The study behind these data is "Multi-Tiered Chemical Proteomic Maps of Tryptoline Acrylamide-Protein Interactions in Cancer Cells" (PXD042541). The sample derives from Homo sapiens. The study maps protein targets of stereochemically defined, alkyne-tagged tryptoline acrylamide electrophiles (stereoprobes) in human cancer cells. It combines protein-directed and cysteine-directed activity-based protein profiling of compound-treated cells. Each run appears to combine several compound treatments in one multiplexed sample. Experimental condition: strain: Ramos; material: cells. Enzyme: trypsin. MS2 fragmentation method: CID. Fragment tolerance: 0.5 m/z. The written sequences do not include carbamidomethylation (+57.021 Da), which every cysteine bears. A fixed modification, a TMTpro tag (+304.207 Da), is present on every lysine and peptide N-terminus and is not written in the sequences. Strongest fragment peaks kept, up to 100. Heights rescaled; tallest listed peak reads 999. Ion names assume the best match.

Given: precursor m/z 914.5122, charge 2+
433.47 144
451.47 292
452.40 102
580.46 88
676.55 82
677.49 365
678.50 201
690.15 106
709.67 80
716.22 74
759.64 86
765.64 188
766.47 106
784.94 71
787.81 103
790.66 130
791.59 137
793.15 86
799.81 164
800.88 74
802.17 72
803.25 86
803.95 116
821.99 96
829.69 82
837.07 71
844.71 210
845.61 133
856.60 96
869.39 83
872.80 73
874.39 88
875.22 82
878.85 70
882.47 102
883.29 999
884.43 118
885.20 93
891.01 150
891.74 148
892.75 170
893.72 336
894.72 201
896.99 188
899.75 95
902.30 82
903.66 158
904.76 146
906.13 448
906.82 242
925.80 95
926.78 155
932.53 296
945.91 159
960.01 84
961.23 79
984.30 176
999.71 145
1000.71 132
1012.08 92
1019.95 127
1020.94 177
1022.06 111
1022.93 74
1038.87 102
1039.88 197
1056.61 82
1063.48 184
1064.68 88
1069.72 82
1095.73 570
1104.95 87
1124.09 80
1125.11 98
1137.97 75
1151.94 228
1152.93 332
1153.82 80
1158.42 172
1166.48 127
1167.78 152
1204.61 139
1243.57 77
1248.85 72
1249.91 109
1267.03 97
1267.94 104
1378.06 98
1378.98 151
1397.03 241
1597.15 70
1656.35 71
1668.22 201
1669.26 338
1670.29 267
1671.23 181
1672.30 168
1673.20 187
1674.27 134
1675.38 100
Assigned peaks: {"y1 +K": 451.47, "y2 +E": 580.46, "y4 +NA": 765.64, "y5 +C": 925.80, "y6 +I": 1038.87, "y7 +I": 1151.94, "b4": 677.49, "b5 +I": 790.66, "b6 +I": 903.66, "y1-H2O": 433.47, "y1 M+1": 452.40, "b4 M+1": 678.50, "y4 M+1": 766.47}
Putative peptide: SGIDIICNAEK
Confidence: 99%
Not ruled out: none in contention
Elemental formula: C66[13C]14H136N16[15N]4O25S
Theoretical neutral mass: 1827.0057 Da
Precursor error: +2.3 ppm
Intensity explained: 15%
Bond coverage: 6 of 10
From protein: Zinc finger protein 654 (ZNF654, Q8IZM8)
Precursor neutral mass: 1827.010 Da
Order taken from the database: S1-D4, N8-A9